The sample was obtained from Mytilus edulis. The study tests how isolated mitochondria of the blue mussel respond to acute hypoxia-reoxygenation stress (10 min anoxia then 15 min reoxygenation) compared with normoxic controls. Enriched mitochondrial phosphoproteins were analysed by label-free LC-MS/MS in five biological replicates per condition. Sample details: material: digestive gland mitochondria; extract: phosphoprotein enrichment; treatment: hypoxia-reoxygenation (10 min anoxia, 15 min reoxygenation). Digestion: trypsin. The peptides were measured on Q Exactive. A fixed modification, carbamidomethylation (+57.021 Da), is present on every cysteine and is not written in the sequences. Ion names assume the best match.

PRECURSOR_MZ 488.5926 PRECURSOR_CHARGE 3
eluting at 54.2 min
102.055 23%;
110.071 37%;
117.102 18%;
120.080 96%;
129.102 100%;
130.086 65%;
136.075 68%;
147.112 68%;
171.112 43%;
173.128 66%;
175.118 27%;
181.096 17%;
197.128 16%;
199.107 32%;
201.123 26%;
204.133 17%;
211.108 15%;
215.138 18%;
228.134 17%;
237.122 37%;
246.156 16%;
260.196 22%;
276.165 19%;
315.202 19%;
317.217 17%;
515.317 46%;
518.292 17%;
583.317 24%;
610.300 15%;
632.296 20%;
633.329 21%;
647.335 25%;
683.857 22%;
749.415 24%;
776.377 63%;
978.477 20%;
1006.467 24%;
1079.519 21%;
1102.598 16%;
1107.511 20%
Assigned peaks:
y1 +K 147.11
y2 +L 260.20
y9 1102.60
y10 2+ +Y 633.33
y11 2+ +T 683.86
b2 +PT 199.11
y1-H2O 129.10
y1-NH3 130.09
b2-H2O 181.10
b6-NH3 776.38
a2 171.11
imm(E) 102.06
imm(F) 120.08
imm(Y) 136.08
Possible peptides:
1. PTYFQRPENALK | 90%
Modifications: none; Molecular formula: C67H102N18O19; Bonds covered: 5 of 11; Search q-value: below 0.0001; Order taken from the database: F4-A10